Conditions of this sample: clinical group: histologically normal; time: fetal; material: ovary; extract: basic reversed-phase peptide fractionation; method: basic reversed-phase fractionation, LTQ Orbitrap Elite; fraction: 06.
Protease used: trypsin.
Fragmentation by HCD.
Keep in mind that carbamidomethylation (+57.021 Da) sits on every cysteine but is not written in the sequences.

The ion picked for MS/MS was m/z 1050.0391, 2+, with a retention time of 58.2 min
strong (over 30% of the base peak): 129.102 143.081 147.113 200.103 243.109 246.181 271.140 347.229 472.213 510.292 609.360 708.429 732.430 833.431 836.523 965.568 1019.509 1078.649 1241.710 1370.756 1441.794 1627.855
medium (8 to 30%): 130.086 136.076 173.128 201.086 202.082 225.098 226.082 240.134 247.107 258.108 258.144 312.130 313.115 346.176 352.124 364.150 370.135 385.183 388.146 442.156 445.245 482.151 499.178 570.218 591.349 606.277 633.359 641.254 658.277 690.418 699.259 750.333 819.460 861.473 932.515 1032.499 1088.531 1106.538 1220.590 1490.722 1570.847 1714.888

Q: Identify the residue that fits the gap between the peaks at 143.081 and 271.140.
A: Measured gap 128.059 versus residue mass 128.059: a match to glutamine (Q).

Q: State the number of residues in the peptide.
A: Its length is 19 residues.

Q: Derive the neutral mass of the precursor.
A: 2098.064 Da, from (m/z − 1.00728) × 2.

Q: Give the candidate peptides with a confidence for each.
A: AAQNSGEAEYIEKVVYTVK
Est. probability: 99%

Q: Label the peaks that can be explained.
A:
- y(4), 510.292
- y(5), 609.360
- b(3), 271.140
- y(1), 147.113
- y(3), 347.229
- y(2), 246.181
- y(10), 1241.710
- internal QN, 243.109
- y(12), 1441.794
- y(8), 965.568
- y(7), 836.523
- y(1)-H2O, 129.102
- y(6), 708.429
- internal AQ, 200.103
- y(9), 1078.649
- y(14), 1627.855
- b(2), 143.081
- y(11), 1370.756
- b(5), 472.213
- internal EK-H2O, 240.134
- y(15), 1714.888
- b(4), 385.183
- b(7)-NH3, 641.254
- internal NS, 202.082
- immonium Y, 136.076
- y(6)-H2O, 690.418
- y(1)-NH3, 130.086
- internal AEY, 364.150
- y(5)-H2O, 591.349
- internal EA, 201.086
- internal GEA, 258.108
- internal NSGE, 388.146
- internal EK, 258.144
- y(13), 1570.847
- b(7), 658.277
- b(14), 1490.722

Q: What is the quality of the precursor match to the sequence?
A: By calculation the m/z is 1050.0364, which means an error of +2.6 ppm.

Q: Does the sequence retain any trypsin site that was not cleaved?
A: 1, namely after K13.

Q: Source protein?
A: Laminin subunit beta-1 (LAMB1, P07942), residues 1662 to 1680.